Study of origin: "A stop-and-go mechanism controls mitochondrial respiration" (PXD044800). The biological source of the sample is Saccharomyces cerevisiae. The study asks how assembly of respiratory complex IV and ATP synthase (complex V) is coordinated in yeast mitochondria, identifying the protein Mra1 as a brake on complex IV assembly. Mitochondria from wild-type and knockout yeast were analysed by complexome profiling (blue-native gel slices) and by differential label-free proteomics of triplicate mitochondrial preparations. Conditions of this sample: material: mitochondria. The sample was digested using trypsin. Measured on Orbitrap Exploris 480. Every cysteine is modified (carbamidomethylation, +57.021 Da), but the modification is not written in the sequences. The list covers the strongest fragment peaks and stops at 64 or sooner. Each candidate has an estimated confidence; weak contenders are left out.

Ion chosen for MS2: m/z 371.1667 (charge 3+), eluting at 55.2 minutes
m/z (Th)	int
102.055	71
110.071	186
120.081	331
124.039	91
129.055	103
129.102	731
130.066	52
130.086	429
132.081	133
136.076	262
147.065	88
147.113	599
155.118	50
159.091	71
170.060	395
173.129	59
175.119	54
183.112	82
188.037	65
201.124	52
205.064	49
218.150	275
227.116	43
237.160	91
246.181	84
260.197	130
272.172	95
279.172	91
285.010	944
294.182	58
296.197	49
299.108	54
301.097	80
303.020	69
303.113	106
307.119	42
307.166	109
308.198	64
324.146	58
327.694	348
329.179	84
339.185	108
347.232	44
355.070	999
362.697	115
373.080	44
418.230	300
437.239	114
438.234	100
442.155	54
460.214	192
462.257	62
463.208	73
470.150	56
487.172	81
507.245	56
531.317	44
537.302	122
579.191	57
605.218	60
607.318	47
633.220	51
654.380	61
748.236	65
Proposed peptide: WHM(+31.99)YDTVK (0.90)
Modified residues: dioxidation on M3
Elemental formula: C50H70N12O15S
Theoretical neutral mass: 1110.4804 Da
Mass error: -1.9 ppm
Share of listed intensity explained: 29%
Bond coverage: 7 of 7
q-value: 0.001
Taxon: Saccharomyces cerevisiae
Peak annotations:
- y1, 147.113
- y2, 246.181
- y3, 347.232
- y4, 462.257
- y7++, 463.208
- b2, 324.146
- b3, 487.172
- y1-H2O, 129.102
- y1-NH3, 130.086
- y5-H2O, 607.318
- internal HM(+31.99)YD, 579.191
- imm(H), 110.071
- imm(Y), 136.076
- imm(W), 159.091